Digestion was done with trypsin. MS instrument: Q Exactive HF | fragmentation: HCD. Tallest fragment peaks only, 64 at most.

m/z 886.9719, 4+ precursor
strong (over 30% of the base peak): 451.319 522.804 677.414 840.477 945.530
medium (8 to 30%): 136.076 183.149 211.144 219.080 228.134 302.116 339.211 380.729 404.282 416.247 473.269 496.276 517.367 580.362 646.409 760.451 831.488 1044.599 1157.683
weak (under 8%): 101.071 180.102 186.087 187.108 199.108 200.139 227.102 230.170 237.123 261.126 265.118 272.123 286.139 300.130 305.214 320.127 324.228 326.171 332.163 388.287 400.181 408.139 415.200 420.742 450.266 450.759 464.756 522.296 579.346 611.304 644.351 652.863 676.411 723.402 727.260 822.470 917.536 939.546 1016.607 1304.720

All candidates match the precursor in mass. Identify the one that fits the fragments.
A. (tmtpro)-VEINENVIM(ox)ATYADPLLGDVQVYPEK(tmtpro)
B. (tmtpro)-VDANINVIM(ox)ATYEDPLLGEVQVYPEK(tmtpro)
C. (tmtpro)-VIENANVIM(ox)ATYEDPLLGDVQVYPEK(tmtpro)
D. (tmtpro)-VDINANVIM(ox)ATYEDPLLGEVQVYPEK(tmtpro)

Best fit: C
Matched b and y ions: 11 for A, 8 for B, 16 for C and 8 for D.

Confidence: very strong
Annotated peaks: 451.319 is y1, 580.362 is y2, 677.414 is y3, 339.211 is y3(2+), 840.477 is y4, 420.742 is y4(2+), 939.546 is y5, 404.282 is b1, 517.367 is b2, 646.409 is b3, 760.451 is b4, 831.488 is b5, 945.530 is b6, 1044.599 is b7, 1157.683 is b8, 1304.720 is b9, 822.470 is y4-H2O, 917.536 is a6, 1016.607 is a7, 183.149 is internal-PL-CO, 186.087 is internal-NA, 199.108 is internal-PE-CO, 200.139 is internal-VQ-CO, 211.144 is internal-PL, 219.080 is internal-M(ox)A, 227.102 is internal-PE, 228.134 is internal-VQ, 237.123 is internal-TY-CO, 261.126 is internal-IM(ox), 265.118 is internal-TY, 272.123 is internal-GDV, 286.139 is internal-LGD, 300.130 is internal-NAN, 302.116 is internal-M(ox)AT-H2O, 320.127 is internal-M(ox)AT, 324.228 is internal-PLL, 326.171 is internal-DPL, 332.163 is internal-IM(ox)A, 400.181 is internal-GDVQ, 408.139 is internal-YED, 496.276 is internal-PLLGD, 101.071 is immonium Q, 136.076 is immonium Y, 305.214 is tag ion